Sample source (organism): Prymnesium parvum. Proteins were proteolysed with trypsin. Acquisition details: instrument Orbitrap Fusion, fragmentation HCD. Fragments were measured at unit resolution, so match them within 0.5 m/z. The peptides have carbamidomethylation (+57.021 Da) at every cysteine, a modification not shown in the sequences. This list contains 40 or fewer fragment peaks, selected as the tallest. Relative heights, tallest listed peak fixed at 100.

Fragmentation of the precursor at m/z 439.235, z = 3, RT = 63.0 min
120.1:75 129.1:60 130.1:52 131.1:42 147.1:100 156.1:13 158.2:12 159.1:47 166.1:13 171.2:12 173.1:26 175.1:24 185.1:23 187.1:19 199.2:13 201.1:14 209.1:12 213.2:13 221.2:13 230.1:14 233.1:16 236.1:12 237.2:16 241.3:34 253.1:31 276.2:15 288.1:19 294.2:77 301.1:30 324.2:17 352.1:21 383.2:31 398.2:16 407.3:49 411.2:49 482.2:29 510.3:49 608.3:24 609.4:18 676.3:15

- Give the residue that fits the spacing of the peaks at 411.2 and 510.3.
  Peak-to-peak difference 99.1; matches valine (V), residue mass 99.1.

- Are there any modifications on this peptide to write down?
  No, nothing to report.

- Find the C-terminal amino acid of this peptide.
  K = lysine.

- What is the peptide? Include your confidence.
  SADHVVNSVLFK 99%

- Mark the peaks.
  imm(F) = 120.1, y1-H2O = 129.1, y1 = 147.1, b2 = 159.1, y2-H2O = 276.2, y2 = 294.2, y3 = 407.3, b4 = 411.2, b5 = 510.3

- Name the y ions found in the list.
  y1, y2 and y3.

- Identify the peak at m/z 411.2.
  m/z: 411.2 | Ion: b4 | Description: the first 4 residues (SADH), charge 1+

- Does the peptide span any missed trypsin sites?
  No.

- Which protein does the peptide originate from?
  GMP synthase (glutamine-hydrolyzing) (AB1Y20_015464, A0AB34K0I9), residues 518 to 529.